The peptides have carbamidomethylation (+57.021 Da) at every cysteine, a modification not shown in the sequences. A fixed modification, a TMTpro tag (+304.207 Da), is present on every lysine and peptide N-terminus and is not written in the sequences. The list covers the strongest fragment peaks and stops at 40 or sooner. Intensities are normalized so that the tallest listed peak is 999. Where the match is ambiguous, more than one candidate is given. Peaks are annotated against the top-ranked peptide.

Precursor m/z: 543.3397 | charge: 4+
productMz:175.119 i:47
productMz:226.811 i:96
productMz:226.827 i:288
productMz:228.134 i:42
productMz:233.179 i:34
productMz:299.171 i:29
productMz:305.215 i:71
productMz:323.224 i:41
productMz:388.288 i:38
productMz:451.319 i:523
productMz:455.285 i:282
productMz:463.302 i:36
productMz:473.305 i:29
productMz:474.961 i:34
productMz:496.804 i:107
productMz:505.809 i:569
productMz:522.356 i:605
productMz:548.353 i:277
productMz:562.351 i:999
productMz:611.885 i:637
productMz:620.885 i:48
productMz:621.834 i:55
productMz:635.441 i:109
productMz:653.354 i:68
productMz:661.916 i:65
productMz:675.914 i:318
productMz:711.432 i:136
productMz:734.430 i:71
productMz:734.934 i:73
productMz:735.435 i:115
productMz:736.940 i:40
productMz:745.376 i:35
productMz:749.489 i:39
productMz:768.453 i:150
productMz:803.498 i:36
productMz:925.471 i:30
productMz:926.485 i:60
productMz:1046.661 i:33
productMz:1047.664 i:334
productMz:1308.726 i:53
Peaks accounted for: 228.134: int. VQ, 299.171: int. VQA, 305.215: cleaved tag, 451.319: y1, 455.285: b3²⁺, 496.804: b4-H2O²⁺, 505.809: b4²⁺, 522.356: y2, 562.351: b5²⁺, 611.885: b6²⁺, 635.441: y3, 675.914: b7²⁺, 711.432: b8²⁺, 749.489: y4, 768.453: b9²⁺, 803.498: y5-NH3
Candidates:
1) KGDTLVQANLAK (0.99)
Modifications: only the fixed ones
Intensity explained: 70%
Backbone bonds with an ion: 9 of 11
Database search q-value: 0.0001
Neutral mass: 2169.330 Da

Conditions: The protease here was trypsin. Measurements were performed with Orbitrap Fusion Lumos as the instrument.